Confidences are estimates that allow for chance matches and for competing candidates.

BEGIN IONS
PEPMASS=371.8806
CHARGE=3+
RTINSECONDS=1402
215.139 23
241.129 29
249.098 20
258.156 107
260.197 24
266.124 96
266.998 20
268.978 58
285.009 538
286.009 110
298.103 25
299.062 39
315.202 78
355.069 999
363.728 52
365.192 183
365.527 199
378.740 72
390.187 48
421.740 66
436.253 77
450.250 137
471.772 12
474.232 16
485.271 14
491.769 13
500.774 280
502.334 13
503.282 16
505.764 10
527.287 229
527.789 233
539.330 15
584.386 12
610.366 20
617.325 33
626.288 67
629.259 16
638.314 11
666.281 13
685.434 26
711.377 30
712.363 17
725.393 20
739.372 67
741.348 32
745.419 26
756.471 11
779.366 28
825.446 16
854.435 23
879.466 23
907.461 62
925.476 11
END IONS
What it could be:
1. ITGPKNENIK (confidence 0.99)
Molecular formula: C48H84N14O16
Calculated monoisotopic mass: 1112.6190 Da
Matched intensity: 15%
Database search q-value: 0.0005
Measured neutral mass: 1112.620 Da
Fragment matches:
| m/z | ion |
|---|---|
| 500.774 | y9^2 |
| 450.250 | y8^2 |
| 421.740 | y7^2 |
| 617.325 | y5 |
| 745.419 | y6 |
| 260.197 | y2 |
| 854.435 | b8 |
| 215.139 | b2 |
| 503.282 | y4 |
| 825.446 | y7-NH3 |
| 485.271 | y4-H2O |
| 491.769 | y9-H2O^2 |

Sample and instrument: Enzyme used for proteolysis: trypsin. Fragment spectra were generated by HCD and measured on Orbitrap Exploris 480.